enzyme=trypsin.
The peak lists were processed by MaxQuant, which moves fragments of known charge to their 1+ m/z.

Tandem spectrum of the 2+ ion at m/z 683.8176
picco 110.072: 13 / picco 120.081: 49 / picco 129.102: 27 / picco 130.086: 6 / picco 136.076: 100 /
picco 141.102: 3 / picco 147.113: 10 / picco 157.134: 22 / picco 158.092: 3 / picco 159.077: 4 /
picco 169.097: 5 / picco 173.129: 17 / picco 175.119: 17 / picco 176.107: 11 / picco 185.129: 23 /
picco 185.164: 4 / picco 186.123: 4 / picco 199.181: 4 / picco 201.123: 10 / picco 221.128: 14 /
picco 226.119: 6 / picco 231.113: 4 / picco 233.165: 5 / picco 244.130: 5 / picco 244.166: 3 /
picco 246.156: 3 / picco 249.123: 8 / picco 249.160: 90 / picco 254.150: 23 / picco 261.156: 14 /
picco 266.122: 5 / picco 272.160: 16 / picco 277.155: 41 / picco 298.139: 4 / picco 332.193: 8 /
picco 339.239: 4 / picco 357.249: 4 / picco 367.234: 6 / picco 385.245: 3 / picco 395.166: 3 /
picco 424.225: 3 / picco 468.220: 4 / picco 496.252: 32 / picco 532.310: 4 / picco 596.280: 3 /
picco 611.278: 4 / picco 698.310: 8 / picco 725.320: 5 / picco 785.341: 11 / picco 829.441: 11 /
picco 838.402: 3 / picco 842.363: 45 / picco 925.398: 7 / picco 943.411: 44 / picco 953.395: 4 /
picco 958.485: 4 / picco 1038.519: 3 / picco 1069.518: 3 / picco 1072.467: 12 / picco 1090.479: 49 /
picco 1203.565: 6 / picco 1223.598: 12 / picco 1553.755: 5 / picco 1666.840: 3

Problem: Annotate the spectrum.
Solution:
| m/z | ion |
|---|---|
| 175.119 | y1 +R |
| 246.156 | y2 +A |
| 496.252 | y4 +SY |
| 611.278 | y5 +D |
| 698.310 | y6 +S |
| 785.341 | y7 +S |
| 842.363 | y8 +G |
| 943.411 | y9 +T |
| 1090.479 | y10 +F |
| 1203.565 | y11 +L |
| 277.155 | b2 +YL |
| 424.225 | b3 +F |
| 158.092 | y1-NH3 |
| 925.398 | y9-H2O |
| 1072.467 | y10-H2O |
| 249.160 | a2 |
| 159.077 | int TG |
| 221.128 | int FT-CO |
| 231.113 | int FT-H2O |
| 249.123 | int FT |
| 120.081 | imm. F |
| 136.076 | imm. Y |

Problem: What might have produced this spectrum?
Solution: YLFTGSSDSYAR
Match confidence: 99%
Other possibilities: -

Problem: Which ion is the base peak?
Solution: The annotation at m/z 136.076 is imm. Y, which stands for the immonium ion of tyrosine.

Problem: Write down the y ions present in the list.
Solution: y1, y2, y4, y5, y6, y7, y8, y9, y10 and y11.

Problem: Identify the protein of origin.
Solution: Target of rapamycin complex subunit lst8 (LOC118281792, A0A2H1VL60, Spodoptera frugiperda), residues 274 to 285; number of other genes with the same peptide: 1.

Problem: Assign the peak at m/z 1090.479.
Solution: m/z 1090.479: y10, the last 10 residues (FTGSSDSYAR), charge 1+.